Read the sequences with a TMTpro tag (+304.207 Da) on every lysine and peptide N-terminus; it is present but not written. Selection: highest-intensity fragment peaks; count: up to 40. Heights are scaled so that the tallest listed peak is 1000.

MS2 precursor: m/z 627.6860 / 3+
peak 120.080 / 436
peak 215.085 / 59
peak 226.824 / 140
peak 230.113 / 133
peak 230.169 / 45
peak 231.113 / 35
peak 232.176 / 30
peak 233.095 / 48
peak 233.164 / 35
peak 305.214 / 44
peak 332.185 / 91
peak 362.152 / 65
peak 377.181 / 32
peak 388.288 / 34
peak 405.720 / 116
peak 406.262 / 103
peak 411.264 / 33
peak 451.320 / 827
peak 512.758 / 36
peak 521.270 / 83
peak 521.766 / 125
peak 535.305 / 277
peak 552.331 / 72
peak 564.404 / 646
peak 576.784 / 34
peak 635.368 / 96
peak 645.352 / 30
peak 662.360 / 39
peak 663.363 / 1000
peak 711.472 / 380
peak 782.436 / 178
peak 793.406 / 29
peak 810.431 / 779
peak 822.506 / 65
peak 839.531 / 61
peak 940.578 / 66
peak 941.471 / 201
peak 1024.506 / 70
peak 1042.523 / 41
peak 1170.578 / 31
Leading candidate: TEQFMTQFLK
Conf.: 99%
PTMs: only the fixed ones | Precursor error: -0.1 ppm | Matched intensity: 85% | Residues whose order the peaks leave open: none
Ion assignments: 451.320 is y_1; 564.404 is y_2; 711.472 is y_3; 839.531 is y_4; 940.578 is y_5; 406.262 is b_1; 535.305 is b_2; 663.363 is b_3; 810.431 is b_4; 941.471 is b_5; 1042.523 is b_6; 1170.578 is b_7; 822.506 is y_4-NH3; 645.352 is b_3-H2O; 793.406 is b_4-NH3; 1024.506 is b_6-H2O; 635.368 is a_3; 782.436 is a_4; 215.085 is internal MT-H2O; 230.113 is internal TQ; 233.095 is internal MT; 377.181 is internal TQF; 120.080 is F immonium; 305.214 is intact tag

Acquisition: Digestion: trypsin. Data acquired on Orbitrap Fusion Lumos.